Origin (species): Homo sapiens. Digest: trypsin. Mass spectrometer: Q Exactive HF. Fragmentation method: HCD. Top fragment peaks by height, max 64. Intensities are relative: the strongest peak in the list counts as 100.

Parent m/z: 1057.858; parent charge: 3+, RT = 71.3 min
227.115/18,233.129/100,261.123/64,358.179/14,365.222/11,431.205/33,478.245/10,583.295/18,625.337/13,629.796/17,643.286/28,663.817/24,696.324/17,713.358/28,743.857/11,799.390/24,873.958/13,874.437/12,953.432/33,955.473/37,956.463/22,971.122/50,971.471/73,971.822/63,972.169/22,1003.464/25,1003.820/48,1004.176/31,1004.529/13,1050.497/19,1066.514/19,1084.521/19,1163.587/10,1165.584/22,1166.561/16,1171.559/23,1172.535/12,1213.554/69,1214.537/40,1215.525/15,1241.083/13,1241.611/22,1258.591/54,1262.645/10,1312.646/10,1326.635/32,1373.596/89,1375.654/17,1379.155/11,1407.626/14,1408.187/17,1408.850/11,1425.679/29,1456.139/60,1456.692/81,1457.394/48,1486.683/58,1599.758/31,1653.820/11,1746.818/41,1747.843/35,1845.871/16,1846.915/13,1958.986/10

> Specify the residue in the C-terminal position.
It is histidine (H).

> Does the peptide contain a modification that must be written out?
None.

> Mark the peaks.
227.12 y2 +AH, 431.21 y4 +GF, 643.29 y6 +PD, 799.39 y7 +R, 955.47 y9 +GV, 478.25 y9(2+), 1084.52 y10 +E, 1171.56 y11 +S, 1258.59 y12 +S, 629.80 y12(2+), 1373.60 y13 +D, 1486.68 y14 +I, 743.86 y14(2+), 1599.76 y15 +L, 1746.82 y16 +F, 1958.99 y18 +IV, 261.12 b2 +YP, 358.18 b3 +P, 625.34 b6 +PAV, 1213.55 b12, 1326.64 b13 +I, 1425.68 b14 +V, 1066.51 y10-H2O, 971.47 y18-NH3(2+), 233.13 a2, 365.22 internal-PPAV

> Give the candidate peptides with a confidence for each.
YPPPAVESDAADIVFLIDSSEGVRPDGFAH
P(correct): 99%

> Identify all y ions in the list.
y2, y4, y6, y7, y9, y10, y11, y12, y13, y14, y15, y16 and y18.